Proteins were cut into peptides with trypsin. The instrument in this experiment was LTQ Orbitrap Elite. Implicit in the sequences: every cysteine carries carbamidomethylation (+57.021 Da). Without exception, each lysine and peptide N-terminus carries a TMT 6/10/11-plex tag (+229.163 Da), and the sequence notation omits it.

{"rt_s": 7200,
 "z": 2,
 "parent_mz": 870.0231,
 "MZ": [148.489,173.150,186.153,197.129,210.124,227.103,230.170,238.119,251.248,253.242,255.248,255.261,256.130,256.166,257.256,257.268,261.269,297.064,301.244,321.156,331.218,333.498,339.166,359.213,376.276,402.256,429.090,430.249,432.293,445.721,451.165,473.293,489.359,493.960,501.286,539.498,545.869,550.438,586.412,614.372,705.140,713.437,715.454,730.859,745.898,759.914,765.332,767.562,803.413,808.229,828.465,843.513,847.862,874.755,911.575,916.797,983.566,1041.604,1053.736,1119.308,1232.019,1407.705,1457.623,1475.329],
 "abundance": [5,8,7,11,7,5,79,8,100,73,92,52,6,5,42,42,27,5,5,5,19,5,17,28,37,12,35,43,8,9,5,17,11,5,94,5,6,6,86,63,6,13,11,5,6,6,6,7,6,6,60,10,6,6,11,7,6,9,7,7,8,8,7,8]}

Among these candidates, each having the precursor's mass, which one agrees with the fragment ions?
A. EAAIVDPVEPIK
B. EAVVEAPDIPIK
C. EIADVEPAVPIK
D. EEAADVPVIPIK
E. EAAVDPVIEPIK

(A)
b and y ion matches: 11 for A, 7 for B, 4 for C, 4 for D and 7 for E.

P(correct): 99%
Peak identities: 230.170: intact tag | 256.166: internal-AAI | 331.218: a1 | 359.213: b1 | 376.276: y1 | 402.256: a2 | 430.249: b2 | 473.293: a3 | 489.359: y2 | 501.286: b3 | 586.412: y3 | 614.372: b4 | 713.437: b5 | 715.454: y4 | 828.465: b6 | 911.575: y6